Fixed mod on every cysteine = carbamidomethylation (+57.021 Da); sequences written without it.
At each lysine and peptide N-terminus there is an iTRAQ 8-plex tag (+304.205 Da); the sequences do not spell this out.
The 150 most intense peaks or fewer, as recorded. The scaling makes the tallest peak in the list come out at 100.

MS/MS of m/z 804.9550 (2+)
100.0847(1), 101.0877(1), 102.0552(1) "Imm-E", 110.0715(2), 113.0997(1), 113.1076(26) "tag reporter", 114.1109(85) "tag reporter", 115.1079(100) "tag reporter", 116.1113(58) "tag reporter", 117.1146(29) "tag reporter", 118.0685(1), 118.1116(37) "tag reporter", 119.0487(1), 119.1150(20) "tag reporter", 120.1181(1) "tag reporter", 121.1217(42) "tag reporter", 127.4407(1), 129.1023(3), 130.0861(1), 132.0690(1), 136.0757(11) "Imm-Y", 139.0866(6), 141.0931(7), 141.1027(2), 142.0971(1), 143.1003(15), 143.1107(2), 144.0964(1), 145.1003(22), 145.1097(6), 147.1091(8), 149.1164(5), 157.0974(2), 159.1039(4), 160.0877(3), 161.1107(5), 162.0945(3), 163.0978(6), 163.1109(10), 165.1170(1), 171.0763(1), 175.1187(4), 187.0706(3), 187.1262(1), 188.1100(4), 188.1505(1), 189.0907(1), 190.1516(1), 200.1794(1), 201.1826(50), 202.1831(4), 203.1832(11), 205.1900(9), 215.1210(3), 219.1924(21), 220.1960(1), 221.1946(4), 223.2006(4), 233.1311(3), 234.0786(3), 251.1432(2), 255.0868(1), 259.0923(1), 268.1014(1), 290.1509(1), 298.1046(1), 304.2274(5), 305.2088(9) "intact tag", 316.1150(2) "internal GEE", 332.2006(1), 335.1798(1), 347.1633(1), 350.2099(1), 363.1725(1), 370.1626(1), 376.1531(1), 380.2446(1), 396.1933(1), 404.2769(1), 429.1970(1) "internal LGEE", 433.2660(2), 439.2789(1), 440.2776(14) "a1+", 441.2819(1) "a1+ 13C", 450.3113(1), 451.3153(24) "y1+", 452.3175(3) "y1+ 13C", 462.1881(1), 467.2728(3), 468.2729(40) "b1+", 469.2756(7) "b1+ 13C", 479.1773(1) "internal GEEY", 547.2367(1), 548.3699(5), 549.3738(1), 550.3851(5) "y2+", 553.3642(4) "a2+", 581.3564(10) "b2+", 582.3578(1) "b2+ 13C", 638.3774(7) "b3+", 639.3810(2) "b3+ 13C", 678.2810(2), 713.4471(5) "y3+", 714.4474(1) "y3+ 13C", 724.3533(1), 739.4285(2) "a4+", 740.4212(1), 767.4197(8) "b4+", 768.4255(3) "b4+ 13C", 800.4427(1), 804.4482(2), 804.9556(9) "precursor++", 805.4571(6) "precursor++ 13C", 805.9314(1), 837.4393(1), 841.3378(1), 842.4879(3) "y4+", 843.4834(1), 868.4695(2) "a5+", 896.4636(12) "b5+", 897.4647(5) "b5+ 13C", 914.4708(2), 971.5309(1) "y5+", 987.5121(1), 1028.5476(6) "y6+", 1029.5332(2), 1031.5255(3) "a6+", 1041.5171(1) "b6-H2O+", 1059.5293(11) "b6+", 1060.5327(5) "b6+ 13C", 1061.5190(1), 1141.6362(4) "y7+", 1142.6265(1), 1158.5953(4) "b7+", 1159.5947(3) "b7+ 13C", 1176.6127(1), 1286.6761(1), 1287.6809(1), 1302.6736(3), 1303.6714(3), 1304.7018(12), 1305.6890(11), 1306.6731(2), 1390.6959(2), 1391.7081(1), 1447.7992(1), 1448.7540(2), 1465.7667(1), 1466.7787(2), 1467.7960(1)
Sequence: YLGEEYVK (99%)
Elemental formula: C61[13C]14H117N15[15N]2O21
Share of listed intensity explained: 65%
From protein: Serotransferrin (TF, P02787)
Residues: 669-676
Neutral mass: 1607.895 Da
Residues the ladder does not order: none

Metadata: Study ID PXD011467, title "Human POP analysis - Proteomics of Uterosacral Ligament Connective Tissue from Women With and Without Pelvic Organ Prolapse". The sample derives from Homo sapiens. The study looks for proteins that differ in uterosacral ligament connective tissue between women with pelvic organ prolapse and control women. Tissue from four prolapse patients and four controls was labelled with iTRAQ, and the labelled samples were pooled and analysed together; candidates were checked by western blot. Conditions of this sample: material: uterosacral ligament connective tissue. Digestion: trypsin. Data were collected on Q Exactive.